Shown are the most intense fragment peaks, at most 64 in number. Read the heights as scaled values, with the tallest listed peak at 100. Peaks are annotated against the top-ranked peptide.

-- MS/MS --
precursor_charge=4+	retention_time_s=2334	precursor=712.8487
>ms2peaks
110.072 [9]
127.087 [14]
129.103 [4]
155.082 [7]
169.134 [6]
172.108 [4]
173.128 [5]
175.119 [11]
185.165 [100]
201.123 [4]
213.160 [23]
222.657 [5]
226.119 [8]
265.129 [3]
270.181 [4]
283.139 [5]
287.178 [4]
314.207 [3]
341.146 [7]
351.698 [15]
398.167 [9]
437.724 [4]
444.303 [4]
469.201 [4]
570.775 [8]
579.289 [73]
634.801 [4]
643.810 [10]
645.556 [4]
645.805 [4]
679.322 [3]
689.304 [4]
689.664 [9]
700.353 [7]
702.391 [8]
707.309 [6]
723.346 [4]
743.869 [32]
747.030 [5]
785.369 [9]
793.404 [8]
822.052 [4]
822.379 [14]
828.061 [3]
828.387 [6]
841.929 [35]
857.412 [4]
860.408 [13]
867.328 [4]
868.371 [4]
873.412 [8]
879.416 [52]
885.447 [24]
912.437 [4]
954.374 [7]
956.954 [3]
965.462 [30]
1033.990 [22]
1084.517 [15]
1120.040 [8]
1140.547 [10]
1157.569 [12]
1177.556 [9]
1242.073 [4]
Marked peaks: 110.072 = immonium H | 127.087 = GP-CO internal | 155.082 = GP internal | 173.128 = SL-CO internal | 175.119 = y1 | 185.165 = a2 | 201.123 = SL internal | 213.160 = b2 | 222.657 = y3^2 | 226.119 = PQ internal | 270.181 = b3 | 283.139 = GPQ internal | 287.178 = y4^2 | 341.146 = PQD internal | 351.698 = y5^2 | 398.167 = GPQD internal | 437.724 = y7^2 | 444.303 = y3 | 570.775 = y9-NH3^2 | 579.289 = y9^2 | 634.801 = y10-H2O^2 | 643.810 = y10^2 | 645.556 = y22^4 | 645.805 = y22^4 M+1 | 689.664 = y17^3 | 700.353 = y11^2 | 702.391 = y5 | 723.346 = y18^3 | 743.869 = y12^2 | 747.030 = y19^3 | 785.369 = y20^3 | 793.404 = y13^2 | 828.061 = y21^3 | 841.929 = y14^2 | 857.412 = y7-NH3 | 860.408 = y22^3 | 879.416 = y23^3 | 885.447 = y15^2 | 912.437 = y24^3 | 956.954 = y16-NH3^2 | 965.462 = y16^2 | 1033.990 = y17^2 | 1084.517 = y18^2 | 1120.040 = y19^2 | 1140.547 = y9-NH3 | 1157.569 = y9 | 1177.556 = y20^2
Sequence: LVGPQDATHC[+57.0215]SPVSLEPWGDEERLR
Reliability: secure, 99%
Alternative assignments: none in contention
Mods: carbamidomethylation on C10; Formula: C122H190N36O41S; Precursor error: +1.6 ppm; Bond coverage: 21 of 24; Order not shown by the fragments: P17-W18, G19-D20, R23-L24

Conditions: The sample: run type: standard. Frag. method: HCD. Origin: chemical peptide synthesis.